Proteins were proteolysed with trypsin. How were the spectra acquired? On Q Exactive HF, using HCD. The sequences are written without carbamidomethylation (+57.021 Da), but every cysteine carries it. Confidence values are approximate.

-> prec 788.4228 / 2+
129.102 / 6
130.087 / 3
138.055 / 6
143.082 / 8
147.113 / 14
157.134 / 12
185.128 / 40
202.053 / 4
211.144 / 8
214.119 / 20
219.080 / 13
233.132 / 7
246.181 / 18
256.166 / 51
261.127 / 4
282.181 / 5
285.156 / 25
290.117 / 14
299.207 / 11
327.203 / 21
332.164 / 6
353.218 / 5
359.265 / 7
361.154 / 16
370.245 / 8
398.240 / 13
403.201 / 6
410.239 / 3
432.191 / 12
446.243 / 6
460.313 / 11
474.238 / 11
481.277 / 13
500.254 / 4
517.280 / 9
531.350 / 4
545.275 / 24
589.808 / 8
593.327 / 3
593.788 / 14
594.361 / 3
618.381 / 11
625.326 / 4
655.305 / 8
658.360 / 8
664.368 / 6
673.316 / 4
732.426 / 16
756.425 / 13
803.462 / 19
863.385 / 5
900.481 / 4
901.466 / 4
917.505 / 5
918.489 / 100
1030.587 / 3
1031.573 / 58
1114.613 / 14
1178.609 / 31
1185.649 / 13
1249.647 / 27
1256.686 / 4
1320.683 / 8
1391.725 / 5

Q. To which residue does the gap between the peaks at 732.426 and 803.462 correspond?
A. The gap amounts to 71.036; the matching residue is alanine (A) at residue mass 71.037.

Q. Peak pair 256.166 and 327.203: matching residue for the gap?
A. The separation is 71.037, consistent with alanine (A) at residue mass 71.037.

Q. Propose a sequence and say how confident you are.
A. IAAAAM[+15.9949]IN[+0.9840]ANSATIVK
Certainty: 99%

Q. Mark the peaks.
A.
147.113	y1
246.181	y2
359.265	y3
460.313	y4
531.350	y5
618.381	y6
732.426	y7
803.462	y8
918.489	y9
1031.573	y10
1178.609	y11
589.808	y11++
1249.647	y12
625.326	y12++
1320.683	y13
1391.725	y14
185.128	b2
256.166	b3
327.203	b4
398.240	b5
545.275	b6
658.360	b7
129.102	y1-H2O
130.087	y1-NH3
900.481	y9-H2O
901.466	y9-NH3
1114.613	y11-CH4SO
1185.649	y12-CH4SO
593.327	y12-CH4SO++
1256.686	y13-CH4SO
481.277	b6-CH4SO
594.361	b7-CH4SO
157.134	a2
299.207	a4
370.245	a5
517.280	a6
756.425	precursor-CH4SO++
143.082	int AA
214.119	int AAA
219.080	int AM[+15.9949]
233.132	int M[+15.9949]I-CO
261.127	int M[+15.9949]I
285.156	int AAAA
290.117	int AAM[+15.9949]
332.164	int AM[+15.9949]I
361.154	int AAAM[+15.9949]
403.201	int AAM[+15.9949]I

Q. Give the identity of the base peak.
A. m/z 918.489 = y9; the last 9 residues (NANSATIVK), charge 1+.

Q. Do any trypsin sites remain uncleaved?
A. Zero missed sites.